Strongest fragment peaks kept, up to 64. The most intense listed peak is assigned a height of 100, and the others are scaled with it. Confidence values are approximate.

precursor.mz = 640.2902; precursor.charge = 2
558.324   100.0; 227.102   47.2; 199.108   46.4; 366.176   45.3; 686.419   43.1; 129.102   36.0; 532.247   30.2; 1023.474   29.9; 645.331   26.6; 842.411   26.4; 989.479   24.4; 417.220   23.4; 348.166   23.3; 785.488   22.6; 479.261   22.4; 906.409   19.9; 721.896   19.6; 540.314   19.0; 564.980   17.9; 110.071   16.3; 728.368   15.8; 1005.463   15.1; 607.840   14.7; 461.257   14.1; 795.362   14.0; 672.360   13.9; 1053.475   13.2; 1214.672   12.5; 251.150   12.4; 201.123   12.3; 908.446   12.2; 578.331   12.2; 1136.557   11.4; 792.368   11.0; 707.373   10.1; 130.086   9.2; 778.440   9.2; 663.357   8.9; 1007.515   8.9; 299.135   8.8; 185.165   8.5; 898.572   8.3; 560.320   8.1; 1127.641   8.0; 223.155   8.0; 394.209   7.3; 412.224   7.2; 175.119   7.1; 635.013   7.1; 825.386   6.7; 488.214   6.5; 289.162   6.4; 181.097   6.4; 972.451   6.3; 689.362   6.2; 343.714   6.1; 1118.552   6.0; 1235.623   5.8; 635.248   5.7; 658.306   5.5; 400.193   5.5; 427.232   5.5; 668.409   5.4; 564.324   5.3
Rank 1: (+26)-EAFNM(ox)IDQNR, fairly confident, 90%
Calculated monoisotopic mass: 1278.5663 Da | Precursor mass error: -0.3 ppm | Share of listed intensity explained: 30% | Bond coverage: 8 of 9 | Residues whose order the peaks leave open: E1-A2
Ions assigned:
227.102,b2
199.108,a2
532.247,y4
645.331,y5
842.411,y7-CH4SO
989.479,y8-CH4SO
417.220,y3
906.409,y7
728.368,y6-CH4SO
1053.475,y8
792.368,y6
175.119,y1
488.214,b4
289.162,y2
635.248,b5
400.193,y3-NH3

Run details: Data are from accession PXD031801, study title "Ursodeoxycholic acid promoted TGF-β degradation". Organism: Mus musculus. Cleaved with trypsin. The peptide ions were fragmented by HCD; the mass spectrometer was Orbitrap Fusion Lumos.